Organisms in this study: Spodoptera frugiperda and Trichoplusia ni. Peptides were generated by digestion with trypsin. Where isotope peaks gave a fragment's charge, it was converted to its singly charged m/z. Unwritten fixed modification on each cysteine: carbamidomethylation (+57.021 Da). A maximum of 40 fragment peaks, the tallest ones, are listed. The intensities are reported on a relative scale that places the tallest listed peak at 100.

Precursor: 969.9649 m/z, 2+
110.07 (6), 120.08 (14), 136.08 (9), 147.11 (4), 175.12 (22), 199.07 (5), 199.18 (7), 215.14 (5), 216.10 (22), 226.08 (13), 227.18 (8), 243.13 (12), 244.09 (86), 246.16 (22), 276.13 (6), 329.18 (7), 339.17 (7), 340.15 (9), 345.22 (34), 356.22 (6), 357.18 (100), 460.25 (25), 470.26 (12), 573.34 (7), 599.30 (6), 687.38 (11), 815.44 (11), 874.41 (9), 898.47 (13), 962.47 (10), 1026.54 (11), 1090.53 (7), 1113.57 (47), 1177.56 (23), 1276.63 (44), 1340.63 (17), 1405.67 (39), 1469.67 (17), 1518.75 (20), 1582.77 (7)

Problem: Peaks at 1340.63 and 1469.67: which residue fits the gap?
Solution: The gap amounts to 129.04; the matching residue is glutamate (E) at residue mass 129.04.

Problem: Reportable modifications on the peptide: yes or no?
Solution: Yes, the peptide is modified: oxidation on M9.

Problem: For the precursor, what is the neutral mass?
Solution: Taking the proton mass 1.00728 off the m/z and then multiplying by 2 gives 1937.915 Da.

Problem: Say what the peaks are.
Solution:
136.08 → Y immonium
175.12 → y1
199.18 → LL-28 internal
215.14 → EL-28 internal
216.10 → a2
226.08 → b2-18
227.18 → LL internal
243.13 → EL internal
244.09 → b2
246.16 → y2
329.18 → a3
339.17 → b3-18
340.15 → b3-17
345.22 → y3
356.22 → ELL internal
357.18 → b3
460.25 → y4
470.26 → b4
573.34 → y5
599.30 → b5
687.38 → y6
815.44 → y7
898.47 → y8-64
962.47 → y8
1026.54 → y9-64
1090.53 → y9
1113.57 → y10-64
1177.56 → y10
1276.63 → y11-64
1340.63 → y11
1405.67 → y12-64
1469.67 → y12
1518.75 → y13-64
1582.77 → y13

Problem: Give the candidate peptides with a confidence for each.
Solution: NELLEYSQM(+15.99)QNIDVAR [very strong, 99%]

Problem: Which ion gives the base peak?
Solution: What appears at m/z 357.18 is b3, namely the first 3 residues (NEL), charge 1+.

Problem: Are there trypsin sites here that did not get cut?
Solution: None.